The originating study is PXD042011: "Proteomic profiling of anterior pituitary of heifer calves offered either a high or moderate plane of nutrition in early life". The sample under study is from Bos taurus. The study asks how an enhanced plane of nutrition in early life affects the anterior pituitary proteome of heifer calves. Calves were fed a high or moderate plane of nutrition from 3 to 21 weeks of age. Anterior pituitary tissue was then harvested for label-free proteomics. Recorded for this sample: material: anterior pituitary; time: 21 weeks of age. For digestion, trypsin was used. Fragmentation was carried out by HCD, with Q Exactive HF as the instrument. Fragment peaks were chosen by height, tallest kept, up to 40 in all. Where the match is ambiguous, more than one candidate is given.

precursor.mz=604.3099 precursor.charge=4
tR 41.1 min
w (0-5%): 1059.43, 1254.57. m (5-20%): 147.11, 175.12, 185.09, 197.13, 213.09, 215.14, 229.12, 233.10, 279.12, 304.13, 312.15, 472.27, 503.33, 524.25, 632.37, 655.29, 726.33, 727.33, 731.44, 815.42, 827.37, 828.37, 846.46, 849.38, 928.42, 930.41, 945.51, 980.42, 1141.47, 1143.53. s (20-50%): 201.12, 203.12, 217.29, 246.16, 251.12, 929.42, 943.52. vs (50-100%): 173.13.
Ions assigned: y1+ +K (147.11), y4+ +ISR (503.33), y5+ +E (632.37), y6+ +V (731.44), y7+ +D (846.46), y8+ +P (943.52), y8++ (472.27), b2+ +TV (201.12), b3-NH3+ (312.15), a2+ (173.13), internal-PD-CO (185.09), internal-PD (213.09), internal-VE (229.12)
Potential peptides:
1) TVQSEDEARQDVIPDVEISRK (0.90)
Calculated monoisotopic mass: 2413.2085 Da
Error: +0.8 ppm
Matched intensity: 45%
Organism: Bos taurus
Neutral mass: 2413.210 Da
Probable second peptide in the scan: FMTTAMYDAR [z=2] - y1+ (175.12), y2+ (246.16), b2+ (279.12), y4+ (524.25), y5+ (655.29), y6+ (726.33), y7+ (827.37), y8+ (928.42)